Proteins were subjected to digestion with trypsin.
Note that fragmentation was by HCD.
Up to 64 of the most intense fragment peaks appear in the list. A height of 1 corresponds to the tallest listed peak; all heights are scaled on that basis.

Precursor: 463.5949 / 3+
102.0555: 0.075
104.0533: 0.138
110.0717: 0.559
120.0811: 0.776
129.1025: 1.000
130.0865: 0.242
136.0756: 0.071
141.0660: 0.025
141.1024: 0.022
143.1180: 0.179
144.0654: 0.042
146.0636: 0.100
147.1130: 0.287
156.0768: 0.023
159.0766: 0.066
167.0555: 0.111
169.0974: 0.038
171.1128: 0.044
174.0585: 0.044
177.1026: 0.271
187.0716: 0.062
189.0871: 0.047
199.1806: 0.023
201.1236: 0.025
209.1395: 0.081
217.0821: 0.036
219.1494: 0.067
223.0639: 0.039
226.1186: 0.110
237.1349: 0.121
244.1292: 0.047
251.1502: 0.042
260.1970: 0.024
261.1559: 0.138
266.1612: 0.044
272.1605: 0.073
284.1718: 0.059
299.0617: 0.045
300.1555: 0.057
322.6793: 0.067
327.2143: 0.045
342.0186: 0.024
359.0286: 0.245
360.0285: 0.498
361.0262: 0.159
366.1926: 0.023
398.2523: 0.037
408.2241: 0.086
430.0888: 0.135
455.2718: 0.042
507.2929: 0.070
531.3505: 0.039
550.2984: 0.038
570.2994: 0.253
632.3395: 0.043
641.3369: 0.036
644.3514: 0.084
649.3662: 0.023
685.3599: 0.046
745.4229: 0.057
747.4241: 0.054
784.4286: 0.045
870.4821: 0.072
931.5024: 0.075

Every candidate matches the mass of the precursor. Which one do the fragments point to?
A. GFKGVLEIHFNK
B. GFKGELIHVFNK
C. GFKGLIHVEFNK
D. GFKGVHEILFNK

B, namely GFKGELIHVFNK. The b and y ions that match come to 3 for A, 8 for B, 3 for C and 3 for D.

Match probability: 0.99
Assigned peaks: 102.0555 imm. E, 110.0717 imm. H, 120.0811 imm. F, 129.1025 y1-H2O, 130.0865 y1-NH3, 147.1130 y1, 177.1026 a2, 244.1292 y2-NH3, 261.1559 y2, 300.1555 int(GEL), 322.6793 y5^2, 408.2241 y3, 507.2929 y4, 632.3395 b6, 644.3514 y5, 745.4229 b7
Probably co-isolated: RAVAGDASESALLK [z=3] - 260.1970 y2, 327.2143 b3, 398.2523 b4, 455.2718 b5, 531.3505 y5, 570.2994 b6, 641.3369 b7, 747.4241 y7